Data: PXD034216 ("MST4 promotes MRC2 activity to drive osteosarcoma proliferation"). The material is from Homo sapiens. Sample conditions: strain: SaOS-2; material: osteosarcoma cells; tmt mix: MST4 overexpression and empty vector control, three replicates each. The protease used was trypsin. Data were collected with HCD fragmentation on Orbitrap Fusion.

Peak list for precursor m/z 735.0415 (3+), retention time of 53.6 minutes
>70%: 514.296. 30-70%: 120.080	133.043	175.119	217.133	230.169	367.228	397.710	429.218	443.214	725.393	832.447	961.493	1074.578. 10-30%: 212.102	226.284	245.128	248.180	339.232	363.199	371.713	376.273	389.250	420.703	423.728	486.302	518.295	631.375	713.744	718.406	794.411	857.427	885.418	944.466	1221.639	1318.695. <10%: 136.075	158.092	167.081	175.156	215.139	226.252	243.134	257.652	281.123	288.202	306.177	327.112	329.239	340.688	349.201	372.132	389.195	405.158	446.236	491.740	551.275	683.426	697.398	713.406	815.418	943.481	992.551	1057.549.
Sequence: (tmt)-HFPNC(cam)PFLENSLETLR
Certainty: 99%
Elemental formula: C96[13C]4H152N25[15N]O28S
Precursor mass error: -3.1 ppm
Matched intensity: 74%
Protein match: Baculoviral IAP repeat-containing protein 2 (BIRC2, Q13490)
Location: 243-258
Observed mass: 2202.103 Da
Explained peaks: {"y1": 175.119, "y2": 288.202, "y3": 389.250, "y4": 518.295, "y5": 631.375, "y6": 718.406, "y7": 832.447, "y8": 961.493, "y9": 1074.578, "y10": 1221.639, "y11": 1318.695, "b1": 367.228, "b2": 514.296, "b2(2+)": 257.652, "b3(2+)": 306.177, "b4": 725.393, "b4(2+)": 363.199, "b5": 885.418, "b5(2+)": 443.214, "b6(2+)": 491.740, "y1-17": 158.092, "y7-17": 815.418, "y8-18": 943.481, "y8-17": 944.466, "y9-17": 1057.549, "a1": 339.232, "a2": 486.302, "a4": 697.398, "a5": 857.427, "int(PN)": 212.102, "int(TL)": 215.139, "int(FP-28)": 217.133, "int(LE)": 243.134, "int(FP)": 245.128, "int(PNC(cam))": 372.132, "int(C(cam)PF)": 405.158, "imm(F)": 120.080, "imm(C(cam))": 133.043, "intact tag": 230.169}